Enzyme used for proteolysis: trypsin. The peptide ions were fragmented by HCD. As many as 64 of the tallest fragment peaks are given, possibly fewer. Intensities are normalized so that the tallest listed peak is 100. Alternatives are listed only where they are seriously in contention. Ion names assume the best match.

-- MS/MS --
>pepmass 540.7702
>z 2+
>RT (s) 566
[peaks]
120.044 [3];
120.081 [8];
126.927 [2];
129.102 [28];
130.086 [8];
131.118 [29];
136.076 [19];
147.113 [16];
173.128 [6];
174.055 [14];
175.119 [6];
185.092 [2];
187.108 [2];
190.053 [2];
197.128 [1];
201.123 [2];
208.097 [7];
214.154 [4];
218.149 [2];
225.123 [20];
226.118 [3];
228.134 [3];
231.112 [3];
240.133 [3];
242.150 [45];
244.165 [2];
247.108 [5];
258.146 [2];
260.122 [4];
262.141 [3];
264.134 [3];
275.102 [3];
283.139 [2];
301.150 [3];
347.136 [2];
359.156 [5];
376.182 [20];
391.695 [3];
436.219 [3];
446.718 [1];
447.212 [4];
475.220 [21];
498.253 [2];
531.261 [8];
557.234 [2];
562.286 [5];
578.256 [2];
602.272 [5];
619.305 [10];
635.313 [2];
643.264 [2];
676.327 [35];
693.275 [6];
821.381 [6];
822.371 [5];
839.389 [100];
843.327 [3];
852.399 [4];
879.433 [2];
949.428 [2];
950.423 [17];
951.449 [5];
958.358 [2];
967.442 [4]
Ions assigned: 129.102 [y1-H2O]; 130.086 [y1-NH3]; 136.076 [imm. Y]; 147.113 [y1]; 187.108 [internal-SV]; 214.154 [a2]; 225.123 [b2-NH3]; 242.150 [b2]; 262.141 [y2]; 301.150 [y6-H2O^2]; 359.156 [y3-NH3]; 376.182 [y3]; 475.220 [y9-H2O^2]; 562.286 [y5]; 602.272 [y6-NH3]; 619.305 [y6]; 676.327 [y7]; 821.381 [y8-H2O]; 839.389 [y8]; 950.423 [y9-NH3]; 967.442 [y9]
Putative peptide: IQYGGSVNDK
Match confidence: very high, 99%
Other candidates: none
Mods: none
Calculated monoisotopic mass: 1079.5247 Da
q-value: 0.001
Precursor neutral mass: 1079.526 Da
Residues the ladder does not order: S6-V7